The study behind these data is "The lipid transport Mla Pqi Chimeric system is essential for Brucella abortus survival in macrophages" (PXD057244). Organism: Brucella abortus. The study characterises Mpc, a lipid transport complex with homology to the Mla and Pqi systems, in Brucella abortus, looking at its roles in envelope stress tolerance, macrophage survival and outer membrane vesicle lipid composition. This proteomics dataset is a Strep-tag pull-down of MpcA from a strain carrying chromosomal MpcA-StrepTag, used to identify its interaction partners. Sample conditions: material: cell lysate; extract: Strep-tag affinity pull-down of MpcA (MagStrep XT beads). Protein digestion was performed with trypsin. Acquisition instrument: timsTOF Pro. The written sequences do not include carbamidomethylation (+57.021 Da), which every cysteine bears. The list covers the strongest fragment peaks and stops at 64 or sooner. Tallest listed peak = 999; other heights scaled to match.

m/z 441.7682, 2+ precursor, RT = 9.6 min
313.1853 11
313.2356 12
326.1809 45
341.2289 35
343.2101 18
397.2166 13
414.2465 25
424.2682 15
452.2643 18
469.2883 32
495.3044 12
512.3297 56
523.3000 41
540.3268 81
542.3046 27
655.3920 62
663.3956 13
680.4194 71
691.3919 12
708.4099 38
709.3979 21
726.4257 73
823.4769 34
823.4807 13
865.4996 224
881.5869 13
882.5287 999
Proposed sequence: RAIQAPAR [almost certain]
Modifications: none
Molecular formula: C37H67N15O10
Error: +2.6 ppm
Explained intensity: 84%
Backbone bonds with an ion: 6 of 7
Organism: Brucella abortus
Order not fixed by the main ion series: P6-A7
Explained peaks: 343.2101: y(3), 414.2465: y(4), 542.3046: y(5), 655.3920: y(6), 726.4257: y(7), 341.2289: b(3), 469.2883: b(4), 540.3268: b(5), 708.4099: b(7), 326.1809: y(3)-NH3, 397.2166: y(4)-NH3, 709.3979: y(7)-NH3, 452.2643: b(4)-NH3, 523.3000: b(5)-NH3, 691.3919: b(7)-NH3, 313.2356: a(3), 512.3297: a(5), 680.4194: a(7), 882.5287: parent, 313.1853: internal AIQ